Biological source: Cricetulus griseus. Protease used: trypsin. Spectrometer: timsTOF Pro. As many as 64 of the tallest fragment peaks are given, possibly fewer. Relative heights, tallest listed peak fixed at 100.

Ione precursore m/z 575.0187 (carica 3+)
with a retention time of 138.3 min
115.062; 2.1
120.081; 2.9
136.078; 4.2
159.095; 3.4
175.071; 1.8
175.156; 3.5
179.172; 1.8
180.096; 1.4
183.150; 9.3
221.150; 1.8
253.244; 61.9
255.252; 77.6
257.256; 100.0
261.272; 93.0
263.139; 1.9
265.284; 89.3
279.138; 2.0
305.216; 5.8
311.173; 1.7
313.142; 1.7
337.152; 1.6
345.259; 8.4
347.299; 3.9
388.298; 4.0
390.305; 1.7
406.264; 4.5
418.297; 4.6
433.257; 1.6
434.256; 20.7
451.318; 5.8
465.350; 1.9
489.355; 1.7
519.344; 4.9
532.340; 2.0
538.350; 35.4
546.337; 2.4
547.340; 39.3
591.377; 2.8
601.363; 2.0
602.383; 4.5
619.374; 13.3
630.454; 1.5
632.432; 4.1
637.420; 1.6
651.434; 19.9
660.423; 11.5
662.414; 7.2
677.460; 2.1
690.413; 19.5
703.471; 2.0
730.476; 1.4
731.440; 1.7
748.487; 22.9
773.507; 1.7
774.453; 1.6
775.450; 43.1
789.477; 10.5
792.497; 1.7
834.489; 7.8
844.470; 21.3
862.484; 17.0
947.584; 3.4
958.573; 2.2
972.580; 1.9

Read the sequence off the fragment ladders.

The 3+ precursor ion, m/z 575.0187, has neutral mass 1722.034 Da.

y series read C-terminus first; origin at water plus a proton (19.018):
y1 451.318: +432.300 = K(+304.21)
y2 538.350: +87.032 = S
y3 651.434: +113.084 = L/I
y4 748.487: +97.053 = P
Delta mass, final y ion to intact peptide (MH+): 974.55 = residues not identified by this step

b series, N-terminal residue first, counted from a proton (1.007):
b1 434.256: +433.249 = E with the terminal +304.21
b2 547.340: +113.084 = L/I
b3 660.423: +113.083 = L/I
b4 775.450: +115.027 = D
b5 862.484: +87.034 = S

From b 862.484, y 748.487 and the neutral mass: 113.08 = L/I

The assignment is [TMTpro]-ELLDSLPLSK[TMTpro], and calculation gives its mass as 1722.042 Da. The masses do not tell L from I, so that choice is not read from the ladders.

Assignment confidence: 0.99
Peaks accounted for:
- intact tag, 305.216
- a1, 406.264
- b1, 434.256
- y1, 451.318
- a2, 519.344
- y2, 538.350
- b2, 547.340
- a3, 632.432
- y3, 651.434
- b3, 660.423
- y4-H2O, 730.476
- y4, 748.487
- b4, 775.450
- a5, 834.489
- b5-H2O, 844.470
- b5, 862.484